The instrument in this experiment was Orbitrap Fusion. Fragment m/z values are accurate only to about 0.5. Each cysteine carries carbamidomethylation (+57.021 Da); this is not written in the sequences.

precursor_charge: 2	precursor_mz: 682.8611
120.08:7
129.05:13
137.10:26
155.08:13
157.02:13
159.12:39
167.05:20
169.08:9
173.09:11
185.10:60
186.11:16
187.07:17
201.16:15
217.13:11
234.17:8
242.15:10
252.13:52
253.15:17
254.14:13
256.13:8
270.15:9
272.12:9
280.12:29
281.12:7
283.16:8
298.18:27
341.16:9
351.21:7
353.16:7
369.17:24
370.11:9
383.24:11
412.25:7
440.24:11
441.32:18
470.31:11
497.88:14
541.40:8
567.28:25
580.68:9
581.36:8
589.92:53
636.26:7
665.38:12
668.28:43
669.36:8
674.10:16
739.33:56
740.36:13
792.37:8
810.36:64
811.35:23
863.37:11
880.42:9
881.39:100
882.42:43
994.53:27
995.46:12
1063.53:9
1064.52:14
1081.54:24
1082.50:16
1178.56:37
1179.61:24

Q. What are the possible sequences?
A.
1) SVPSIAAATGTHSR(+10) (near certain)

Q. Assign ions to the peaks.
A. 159.12 a2; 167.05 y1-H2O; 169.08 b2-H2O; 185.10 y1; 187.07 b2; 256.13 a3; 272.12 y2; 353.16 b4-H2O; 441.32 y9²⁺; 497.88 y10²⁺; 541.40 y11²⁺; 567.28 y5; 589.92 y12²⁺; 668.28 y6; 669.36 y6 M+1; 674.10 precursor-H2O²⁺; 739.33 y7; 740.36 y7 M+1; 792.37 y8-H2O; 810.36 y8; 811.35 y8 M+1; 863.37 y9-H2O; 881.39 y9; 882.42 y9 M+1; 994.53 y10; 995.46 y10 M+1; 1063.53 y11-H2O; 1064.52 y11-NH3; 1081.54 y11; 1082.50 y11 M+1; 1178.56 y12; 1179.61 y12 M+1

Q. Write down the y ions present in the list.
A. y1, y2, y5, y6, y7, y8, y9, y10, y11 and y12.